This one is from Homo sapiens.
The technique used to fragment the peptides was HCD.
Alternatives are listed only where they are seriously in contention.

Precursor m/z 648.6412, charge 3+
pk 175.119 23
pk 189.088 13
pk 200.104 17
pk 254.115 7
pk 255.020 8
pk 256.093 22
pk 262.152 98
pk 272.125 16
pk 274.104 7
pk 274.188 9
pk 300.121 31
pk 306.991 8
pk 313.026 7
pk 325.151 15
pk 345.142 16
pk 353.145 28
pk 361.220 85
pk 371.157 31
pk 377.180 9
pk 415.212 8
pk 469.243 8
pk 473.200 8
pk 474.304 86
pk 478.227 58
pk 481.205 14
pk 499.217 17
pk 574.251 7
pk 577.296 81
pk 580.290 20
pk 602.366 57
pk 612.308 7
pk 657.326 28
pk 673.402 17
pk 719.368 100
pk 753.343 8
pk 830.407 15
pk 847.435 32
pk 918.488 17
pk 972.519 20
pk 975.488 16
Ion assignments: {"175.119": "y1", "189.088": "a2", "200.104": "internal AQ", "256.093": "b3-H2O", "262.152": "y2", "274.104": "b3", "345.142": "b4", "377.180": "y3", "415.212": "y8-H2O++", "473.200": "b5", "478.227": "y4", "574.251": "b6", "577.296": "y5", "580.290": "y12++", "657.326": "y14++", "719.368": "y7", "830.407": "y8-NH3", "847.435": "y8", "975.488": "y10"}
Proposed sequence: N[Deamidated]TGAQTGPGPSGAQAAVTDSR (prob. 0.99)
Mods: deamidation on N1
Elemental formula: C77H126N26O33
Monoisotopic mass: 1942.8981 Da
Precursor error: +1.9 ppm
Share of listed intensity explained: 54%
Source protein: Protocadherin alpha-C2 (PCDHAC2, Q9Y5I4)
Residues: 810-830
Species: Homo sapiens
Observed mass: 1942.902 Da